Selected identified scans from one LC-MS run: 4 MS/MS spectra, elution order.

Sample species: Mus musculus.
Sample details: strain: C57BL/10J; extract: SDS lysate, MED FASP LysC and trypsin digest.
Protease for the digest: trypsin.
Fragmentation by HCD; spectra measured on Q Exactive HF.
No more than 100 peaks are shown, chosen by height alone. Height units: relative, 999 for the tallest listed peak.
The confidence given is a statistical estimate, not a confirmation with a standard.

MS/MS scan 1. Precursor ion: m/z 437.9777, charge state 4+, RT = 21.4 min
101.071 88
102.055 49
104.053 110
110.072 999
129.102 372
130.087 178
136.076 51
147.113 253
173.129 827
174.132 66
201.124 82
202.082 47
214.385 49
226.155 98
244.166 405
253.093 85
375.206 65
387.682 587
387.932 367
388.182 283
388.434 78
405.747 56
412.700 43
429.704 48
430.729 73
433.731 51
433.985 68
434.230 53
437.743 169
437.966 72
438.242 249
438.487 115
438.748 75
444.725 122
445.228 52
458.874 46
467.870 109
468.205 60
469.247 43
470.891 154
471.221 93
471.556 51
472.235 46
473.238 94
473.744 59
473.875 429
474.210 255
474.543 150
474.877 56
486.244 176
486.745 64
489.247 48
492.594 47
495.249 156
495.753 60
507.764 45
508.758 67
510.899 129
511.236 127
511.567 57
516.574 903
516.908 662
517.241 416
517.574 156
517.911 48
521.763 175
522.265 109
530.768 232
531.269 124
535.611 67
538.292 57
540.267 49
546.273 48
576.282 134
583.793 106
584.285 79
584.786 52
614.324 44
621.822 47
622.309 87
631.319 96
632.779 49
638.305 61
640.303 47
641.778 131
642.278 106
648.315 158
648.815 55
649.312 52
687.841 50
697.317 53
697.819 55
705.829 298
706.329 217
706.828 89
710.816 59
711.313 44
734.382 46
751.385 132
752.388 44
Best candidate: ITRNEHHTALSNMPK (confidence 99%)
Error: +1.7 ppm
Fragment ions: 102.055 imm E, 104.053 imm M, 110.072 imm H, 129.102 y1-H2O, 130.087 y1-NH3, 147.113 y1, 226.155 y2-H2O, 244.166 y2, 375.206 y3, 444.725 b7²⁺, 445.228 b7²⁺ M+1, 486.244 b8-H2O²⁺, 486.745 b8-H2O²⁺ M+1, 489.247 y4, 495.249 b8²⁺, 495.753 b8²⁺ M+1, 521.763 b9-H2O²⁺, 522.265 b9-H2O²⁺ M+1, 530.768 b9²⁺, 531.269 b9²⁺ M+1, 576.282 y5, 614.324 b5, 621.822 b11-H2O²⁺, 622.309 b11-NH3²⁺, 687.841 b12²⁺, 751.385 b6, 752.388 b6 M+1

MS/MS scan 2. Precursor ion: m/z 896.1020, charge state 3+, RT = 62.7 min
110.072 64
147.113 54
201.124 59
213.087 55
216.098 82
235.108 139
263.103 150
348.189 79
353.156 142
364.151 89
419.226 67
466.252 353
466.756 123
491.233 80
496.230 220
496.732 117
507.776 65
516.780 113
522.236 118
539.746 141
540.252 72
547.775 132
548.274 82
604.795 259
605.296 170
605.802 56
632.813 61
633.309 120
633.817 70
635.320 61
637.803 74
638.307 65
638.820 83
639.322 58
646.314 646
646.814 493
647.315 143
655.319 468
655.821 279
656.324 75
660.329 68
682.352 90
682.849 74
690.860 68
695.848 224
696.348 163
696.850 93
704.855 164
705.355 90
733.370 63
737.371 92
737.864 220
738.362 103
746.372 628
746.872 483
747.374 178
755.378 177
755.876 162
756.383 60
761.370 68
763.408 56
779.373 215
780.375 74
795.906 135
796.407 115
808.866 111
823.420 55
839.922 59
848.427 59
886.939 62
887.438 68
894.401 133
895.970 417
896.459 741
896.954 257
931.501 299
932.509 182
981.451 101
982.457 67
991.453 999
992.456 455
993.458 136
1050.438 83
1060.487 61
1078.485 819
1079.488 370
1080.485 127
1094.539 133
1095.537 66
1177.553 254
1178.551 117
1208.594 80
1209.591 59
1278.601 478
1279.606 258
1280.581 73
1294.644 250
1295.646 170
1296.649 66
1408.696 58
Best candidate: TNHIGHTGYLNTVTVSPDGSLCASGGK (confidence 99%)
Error: +0.9 ppm
Fragment ions: 110.072 imm H, 147.113 y1, 201.124 internal-TV, 213.087 internal-PD, 216.098 b2, 348.189 y4, 353.156 b3, 419.226 y5, 491.233 b9²⁺, 496.230 y11²⁺, 496.732 y11²⁺ M+1, 522.236 y6, 539.746 y12²⁺, 540.252 y12²⁺ M+1, 547.775 b10²⁺, 548.274 b10²⁺ M+1, 604.795 b11²⁺, 605.296 b11²⁺ M+1, 605.802 b11²⁺ M+2, 635.320 y7, 646.314 b12-H2O²⁺, 646.814 b12-H2O²⁺ M+1, 647.315 b12-H2O²⁺ M+2, 655.319 b12²⁺, 655.821 b12²⁺ M+1, 656.324 b12²⁺ M+2, 660.329 b6, 695.848 b13-H2O²⁺, 696.348 b13-H2O²⁺ M+1, 696.850 b13-H2O²⁺ M+2, 704.855 b13²⁺, 705.355 b13²⁺ M+1, 733.370 a7, 746.372 b14-H2O²⁺, 746.872 b14-H2O²⁺ M+1, 747.374 b14-H2O²⁺ M+2, 755.378 b14²⁺, 755.876 b14²⁺ M+1, 756.383 b14²⁺ M+2, 761.370 b7, 779.373 y9, 780.375 y9 M+1, 795.906 b15-H2O²⁺, 796.407 b15-H2O²⁺ M+1, 839.922 b16-NH3²⁺, 848.427 b16²⁺, 894.401 y10, 981.451 b9, 982.457 b9 M+1, 991.453 y11, 992.456 y11 M+1, 993.458 y11 M+2, 1078.485 y12, 1079.488 y12 M+1, 1080.485 y12 M+2, 1094.539 b10, 1095.537 b10 M+1, 1177.553 y13, 1178.551 y13 M+1, 1278.601 y14, 1279.606 y14 M+1, 1408.696 b13

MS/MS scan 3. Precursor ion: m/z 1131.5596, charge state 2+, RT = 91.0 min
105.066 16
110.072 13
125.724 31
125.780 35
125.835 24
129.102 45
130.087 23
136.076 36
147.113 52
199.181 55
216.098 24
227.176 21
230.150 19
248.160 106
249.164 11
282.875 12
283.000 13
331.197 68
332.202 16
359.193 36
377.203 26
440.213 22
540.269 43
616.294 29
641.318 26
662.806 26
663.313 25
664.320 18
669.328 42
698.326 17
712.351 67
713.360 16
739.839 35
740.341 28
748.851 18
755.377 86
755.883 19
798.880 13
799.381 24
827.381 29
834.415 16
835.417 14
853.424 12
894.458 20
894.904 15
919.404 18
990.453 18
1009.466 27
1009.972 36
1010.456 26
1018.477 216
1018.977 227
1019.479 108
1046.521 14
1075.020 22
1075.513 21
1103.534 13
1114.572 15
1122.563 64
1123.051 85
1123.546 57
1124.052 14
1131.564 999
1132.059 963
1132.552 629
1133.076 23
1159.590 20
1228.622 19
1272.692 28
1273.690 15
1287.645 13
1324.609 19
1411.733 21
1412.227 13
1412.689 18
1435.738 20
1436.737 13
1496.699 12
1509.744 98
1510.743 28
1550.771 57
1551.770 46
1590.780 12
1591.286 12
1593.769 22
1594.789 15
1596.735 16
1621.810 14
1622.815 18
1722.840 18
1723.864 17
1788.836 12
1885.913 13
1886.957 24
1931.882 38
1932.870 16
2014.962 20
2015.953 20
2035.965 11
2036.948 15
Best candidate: LLPLNDCRYALYDATYETK (confidence 99%)
Error: +0.4 ppm
Fragment ions: 129.102 y1-H2O, 130.087 y1-NH3, 136.076 imm Y, 147.113 y1, 199.181 a2, 227.176 b2, 230.150 y2-H2O, 248.160 y2, 249.164 y2 M+1, 359.193 y3-H2O, 377.203 y3, 440.213 internal-PLND, 540.269 y4, 641.318 y5, 669.328 y11²⁺, 712.351 y6, 713.360 y6 M+1, 798.880 y13²⁺, 799.381 y13²⁺ M+1, 827.381 y7, 853.424 b15-NH3²⁺, 990.453 y8, 1009.466 y17-H2O²⁺, 1009.972 y17-NH3²⁺, 1018.477 y17²⁺, 1018.977 y17²⁺ M+1, 1019.479 y17²⁺ M+2, 1075.020 y18²⁺, 1075.513 y18²⁺ M+1, 1103.534 y9, 1122.563 precursor-H2O²⁺, 1123.051 precursor-NH3²⁺, 1123.546 precursor-NH3²⁺ M+1, 1124.052 precursor-NH3²⁺ M+2, 1131.564 precursor²⁺, 1132.059 precursor²⁺ M+1, 1132.552 precursor²⁺ M+2, 1159.590 b10, 1272.692 b11, 1273.690 b11 M+1, 1435.738 b12, 1436.737 b12 M+1, 1550.771 b13, 1551.770 b13 M+1, 1596.735 y13, 1621.810 b14, 1622.815 b14 M+1, 1722.840 b15, 1885.913 b16, 2014.962 b17, 2015.953 b17 M+1, 2035.965 y17

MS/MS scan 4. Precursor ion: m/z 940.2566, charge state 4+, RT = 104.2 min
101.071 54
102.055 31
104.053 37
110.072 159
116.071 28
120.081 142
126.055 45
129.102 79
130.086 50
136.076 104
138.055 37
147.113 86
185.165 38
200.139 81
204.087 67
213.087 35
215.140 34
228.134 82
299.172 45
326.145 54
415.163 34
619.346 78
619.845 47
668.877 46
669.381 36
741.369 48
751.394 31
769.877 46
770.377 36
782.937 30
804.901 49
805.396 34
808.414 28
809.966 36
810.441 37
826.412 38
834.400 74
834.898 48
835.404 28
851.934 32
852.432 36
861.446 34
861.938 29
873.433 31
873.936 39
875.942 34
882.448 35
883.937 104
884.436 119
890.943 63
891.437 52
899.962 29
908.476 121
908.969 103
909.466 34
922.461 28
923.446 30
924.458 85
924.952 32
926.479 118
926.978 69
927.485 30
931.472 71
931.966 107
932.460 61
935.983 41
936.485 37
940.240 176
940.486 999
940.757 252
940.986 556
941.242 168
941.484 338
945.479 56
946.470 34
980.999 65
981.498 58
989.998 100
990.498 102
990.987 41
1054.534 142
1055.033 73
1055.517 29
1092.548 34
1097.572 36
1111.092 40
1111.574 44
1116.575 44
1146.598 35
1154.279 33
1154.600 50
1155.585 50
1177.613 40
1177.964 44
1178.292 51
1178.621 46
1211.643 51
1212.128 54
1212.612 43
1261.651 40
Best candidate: NLALSGFRQIHVIDMDTIDVSNLNRQFLFRPK (confidence 90%)
Error: +2.3 ppm
Fragment ions: 101.071 imm Q, 104.053 imm M, 110.072 imm H, 120.081 imm F, 129.102 y1-H2O, 130.086 y1-NH3, 147.113 y1, 200.139 a2, 228.134 b2, 299.172 b3, 619.346 b11²⁺, 619.845 b11²⁺ M+1, 668.877 b12²⁺, 669.381 b12²⁺ M+1, 782.937 b14²⁺, 809.966 y13²⁺, 935.983 precursor-NH3⁴⁺, 1097.572 y18²⁺, 1111.092 b20-H2O²⁺, 1111.574 b20-NH3²⁺, 1146.598 y19-NH3²⁺, 1154.600 b21-H2O²⁺, 1177.613 y30³⁺, 1211.643 y20²⁺, 1212.128 b22-NH3²⁺